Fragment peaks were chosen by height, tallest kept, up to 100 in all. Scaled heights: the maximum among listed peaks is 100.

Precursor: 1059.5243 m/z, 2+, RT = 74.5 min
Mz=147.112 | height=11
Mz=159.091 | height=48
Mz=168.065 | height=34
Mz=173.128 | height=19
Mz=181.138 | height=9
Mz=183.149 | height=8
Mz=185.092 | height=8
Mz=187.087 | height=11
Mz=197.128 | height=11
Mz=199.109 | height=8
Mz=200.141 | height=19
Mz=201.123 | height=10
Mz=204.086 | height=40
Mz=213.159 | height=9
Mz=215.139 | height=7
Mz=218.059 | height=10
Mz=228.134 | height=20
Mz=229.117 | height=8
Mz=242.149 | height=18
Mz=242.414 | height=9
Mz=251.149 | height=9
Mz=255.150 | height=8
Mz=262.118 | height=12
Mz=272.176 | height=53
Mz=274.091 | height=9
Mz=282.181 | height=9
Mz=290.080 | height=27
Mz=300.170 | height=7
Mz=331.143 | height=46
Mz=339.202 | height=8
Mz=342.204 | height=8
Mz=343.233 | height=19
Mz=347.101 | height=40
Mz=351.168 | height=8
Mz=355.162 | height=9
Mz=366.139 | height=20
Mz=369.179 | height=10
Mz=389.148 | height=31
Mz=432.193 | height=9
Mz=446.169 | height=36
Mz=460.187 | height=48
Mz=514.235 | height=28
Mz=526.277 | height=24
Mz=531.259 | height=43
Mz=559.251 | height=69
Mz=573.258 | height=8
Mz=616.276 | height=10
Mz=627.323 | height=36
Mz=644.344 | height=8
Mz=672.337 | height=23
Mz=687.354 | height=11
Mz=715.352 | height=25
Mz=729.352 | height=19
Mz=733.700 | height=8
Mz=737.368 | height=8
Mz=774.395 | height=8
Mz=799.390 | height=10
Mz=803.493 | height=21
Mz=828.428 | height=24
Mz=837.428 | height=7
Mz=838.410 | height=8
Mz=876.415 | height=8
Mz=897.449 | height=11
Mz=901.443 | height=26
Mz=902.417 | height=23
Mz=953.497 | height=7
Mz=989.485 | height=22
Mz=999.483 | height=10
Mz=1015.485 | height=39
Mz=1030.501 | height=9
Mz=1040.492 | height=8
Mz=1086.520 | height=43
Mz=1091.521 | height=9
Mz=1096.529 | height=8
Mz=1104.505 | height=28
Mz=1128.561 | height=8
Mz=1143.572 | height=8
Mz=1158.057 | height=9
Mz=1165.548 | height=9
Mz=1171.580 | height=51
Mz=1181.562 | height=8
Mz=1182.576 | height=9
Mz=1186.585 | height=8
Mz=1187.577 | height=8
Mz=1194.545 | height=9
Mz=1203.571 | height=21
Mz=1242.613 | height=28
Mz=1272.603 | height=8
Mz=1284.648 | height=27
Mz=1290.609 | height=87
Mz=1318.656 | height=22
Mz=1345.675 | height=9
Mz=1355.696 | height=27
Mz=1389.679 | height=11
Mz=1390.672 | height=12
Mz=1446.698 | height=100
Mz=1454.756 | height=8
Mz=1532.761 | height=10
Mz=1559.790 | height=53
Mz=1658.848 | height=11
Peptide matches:
  LGC[Carbamidomethyl]EVLGVSVDSQFTHLAW - firm, 99%
PTMs: carbamidomethylation on C3
Elemental formula: C95H144N24O29S
Calculated mass: 2117.0252 Da
Precursor error: +4.2 ppm
Cleavages seen: 12 of 18
Protein: Peroxiredoxin-2 (PRDX2, P32119)
Protein positions: 68-86
Organism: Homo sapiens
Measured neutral mass: 2117.034 Da
Order not shown by the fragments: L1-C3, S12-Q13, H16-W19
Fragment assignments:
  526.277 y4
  627.323 y5
  774.395 y6
  989.485 y8
  1104.505 y9
  1203.571 y10
  1290.609 y11
  1389.679 y12
  1446.698 y13
  1559.790 y14
  1658.848 y15
  331.143 b3
  460.187 b4
  559.251 b5
  672.337 b6
  729.352 b7
  828.428 b8
  187.087 y1-H2O
  1272.603 y11-H2O
  897.449 b9-H2O
  432.193 a4
  531.259 a5
  644.344 a6
  342.204 int. EVL
  347.101 int. GC[Carbamidomethyl]E
  389.148 int. C[Carbamidomethyl]EV
  446.169 int. GC[Carbamidomethyl]EV
  159.091 immonium W
  1390.672 y12 isotope

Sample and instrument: The biological source of the sample is Homo sapiens. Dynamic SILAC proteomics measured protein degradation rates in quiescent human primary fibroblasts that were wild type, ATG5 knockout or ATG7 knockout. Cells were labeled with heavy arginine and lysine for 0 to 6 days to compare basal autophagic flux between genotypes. Conditions of this sample: strain: HCA2-hTert; material: primary fibroblasts; genotype: ATG5 knockout; treatment: heavy SILAC labeling (13C6 Arg, 13C6 Lys); time: 4 days of labeling; medium: SILAC MEM with 15% dialyzed FBS; setting: confluent quiescent culture; fraction: 6. The technique used to fragment the peptides was HCD.